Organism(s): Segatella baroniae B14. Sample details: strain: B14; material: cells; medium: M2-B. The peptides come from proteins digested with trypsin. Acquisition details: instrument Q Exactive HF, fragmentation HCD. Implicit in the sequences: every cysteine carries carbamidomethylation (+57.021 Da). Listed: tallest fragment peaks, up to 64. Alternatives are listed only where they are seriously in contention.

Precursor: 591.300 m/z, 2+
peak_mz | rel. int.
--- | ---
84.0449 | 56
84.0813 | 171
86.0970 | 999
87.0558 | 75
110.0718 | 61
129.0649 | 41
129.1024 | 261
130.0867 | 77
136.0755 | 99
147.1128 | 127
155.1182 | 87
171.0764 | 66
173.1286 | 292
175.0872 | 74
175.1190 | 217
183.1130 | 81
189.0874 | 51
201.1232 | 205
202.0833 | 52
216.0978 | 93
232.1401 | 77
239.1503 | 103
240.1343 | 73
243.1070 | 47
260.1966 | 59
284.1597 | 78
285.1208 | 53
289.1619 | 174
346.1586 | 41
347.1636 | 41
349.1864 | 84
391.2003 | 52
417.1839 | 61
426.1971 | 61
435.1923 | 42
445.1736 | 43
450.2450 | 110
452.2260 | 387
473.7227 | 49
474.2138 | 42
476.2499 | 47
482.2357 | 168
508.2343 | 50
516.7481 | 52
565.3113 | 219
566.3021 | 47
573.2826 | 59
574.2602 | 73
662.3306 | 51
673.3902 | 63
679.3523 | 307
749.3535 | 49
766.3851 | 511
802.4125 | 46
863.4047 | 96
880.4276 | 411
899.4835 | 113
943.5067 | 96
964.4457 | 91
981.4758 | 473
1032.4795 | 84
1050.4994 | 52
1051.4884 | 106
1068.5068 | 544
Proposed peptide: ISTNSNLYNR, probability 0.99
PTMs: none; Elemental formula: C49H80N16O18; Calculated mass: 1180.5836 Da; Bond coverage: 9 of 9; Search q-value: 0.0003; From protein: Altronate hydrolase (Altronic acid hydratase) (PBR_1318, D8DWR2); Organism: Segatella baroniae; Residues whose order the peaks leave open: none
Ions assigned: 86.0970 [imm. L/I], 87.0558 [imm. N], 136.0755 [imm. Y], 171.0764 [int(ST-18)], 173.1286 [a2], 175.1190 [y1], 183.1130 [b2-18], 189.0874 [int(ST)], 201.1232 [b2], 202.0833 [int(NS)], 216.0978 [int(TN)], 284.1597 [b3-18], 289.1619 [y2], 391.2003 [int(NLY)], 452.2260 [y3], 482.2357 [y8-18^2+], 565.3113 [y4], 662.3306 [y5-17], 679.3523 [y5], 749.3535 [y6-17], 766.3851 [y6], 863.4047 [y7-17], 880.4276 [y7], 964.4457 [y8-17], 981.4758 [y8], 1050.4994 [y9-18], 1051.4884 [y9-17], 1068.5068 [y9]